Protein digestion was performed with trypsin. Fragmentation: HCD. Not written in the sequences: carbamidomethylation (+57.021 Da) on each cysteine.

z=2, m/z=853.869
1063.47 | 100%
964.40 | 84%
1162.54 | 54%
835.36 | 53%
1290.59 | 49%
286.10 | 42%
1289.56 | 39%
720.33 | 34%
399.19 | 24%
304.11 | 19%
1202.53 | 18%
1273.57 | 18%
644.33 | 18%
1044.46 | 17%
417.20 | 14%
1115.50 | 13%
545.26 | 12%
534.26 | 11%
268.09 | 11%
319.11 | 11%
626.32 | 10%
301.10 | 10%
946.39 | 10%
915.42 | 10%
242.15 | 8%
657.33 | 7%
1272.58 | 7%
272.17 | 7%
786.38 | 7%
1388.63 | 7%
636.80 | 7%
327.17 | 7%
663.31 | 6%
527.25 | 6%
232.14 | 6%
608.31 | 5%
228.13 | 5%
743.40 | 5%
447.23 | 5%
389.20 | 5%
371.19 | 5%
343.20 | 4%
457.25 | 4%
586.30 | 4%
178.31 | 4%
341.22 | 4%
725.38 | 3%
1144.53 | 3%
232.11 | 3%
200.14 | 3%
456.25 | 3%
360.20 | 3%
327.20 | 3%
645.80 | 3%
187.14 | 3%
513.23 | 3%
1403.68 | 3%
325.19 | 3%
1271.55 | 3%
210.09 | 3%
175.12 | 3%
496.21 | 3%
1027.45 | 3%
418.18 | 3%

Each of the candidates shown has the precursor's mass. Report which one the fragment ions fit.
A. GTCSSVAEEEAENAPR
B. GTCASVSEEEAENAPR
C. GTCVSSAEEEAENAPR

C

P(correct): 99%
Identified fragments: 175.12 (y1); 272.17 (y2); 301.10 (b3-H2O); 319.11 (b3); 418.18 (b4); 457.25 (y4); 586.30 (y5); 657.33 (y6); 786.38 (y7); 915.42 (y8); 1044.46 (y9); 1115.50 (y10); 1202.53 (y11); 1271.55 (y12-H2O); 1289.56 (y12); 1388.63 (y13)